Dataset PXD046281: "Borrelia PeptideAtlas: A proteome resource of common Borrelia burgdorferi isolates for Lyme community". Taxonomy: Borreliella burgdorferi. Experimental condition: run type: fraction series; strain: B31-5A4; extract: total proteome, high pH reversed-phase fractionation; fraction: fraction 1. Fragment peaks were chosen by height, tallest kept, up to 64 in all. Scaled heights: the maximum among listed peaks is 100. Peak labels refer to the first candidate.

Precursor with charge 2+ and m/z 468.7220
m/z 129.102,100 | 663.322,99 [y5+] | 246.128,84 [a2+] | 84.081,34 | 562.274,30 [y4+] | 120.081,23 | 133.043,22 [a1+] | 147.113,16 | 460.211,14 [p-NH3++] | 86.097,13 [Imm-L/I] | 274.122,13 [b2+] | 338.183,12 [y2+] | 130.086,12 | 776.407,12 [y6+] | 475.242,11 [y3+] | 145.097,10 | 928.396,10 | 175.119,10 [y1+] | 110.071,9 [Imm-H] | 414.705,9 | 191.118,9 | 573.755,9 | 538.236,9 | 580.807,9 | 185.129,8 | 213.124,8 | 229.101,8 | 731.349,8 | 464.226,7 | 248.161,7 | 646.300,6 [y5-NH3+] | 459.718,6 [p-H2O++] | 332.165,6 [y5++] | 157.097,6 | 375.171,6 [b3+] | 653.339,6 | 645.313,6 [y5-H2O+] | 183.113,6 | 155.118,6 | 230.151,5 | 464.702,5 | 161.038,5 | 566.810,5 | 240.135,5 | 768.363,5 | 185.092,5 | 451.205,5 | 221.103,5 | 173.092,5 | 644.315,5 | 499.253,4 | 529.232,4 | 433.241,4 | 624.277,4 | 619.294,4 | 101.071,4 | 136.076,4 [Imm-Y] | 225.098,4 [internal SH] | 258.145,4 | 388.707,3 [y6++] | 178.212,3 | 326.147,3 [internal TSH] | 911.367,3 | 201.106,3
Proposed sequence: C(cam)LTSHYR, probability 99%
Mods: carbamidomethylation on C1; Elemental formula: C39H61N13O12S; Calculated mass: 935.4283 Da; Backbone bonds with an ion: 6 of 6; Observed mass: 935.429 Da; Residues whose order the peaks leave open: none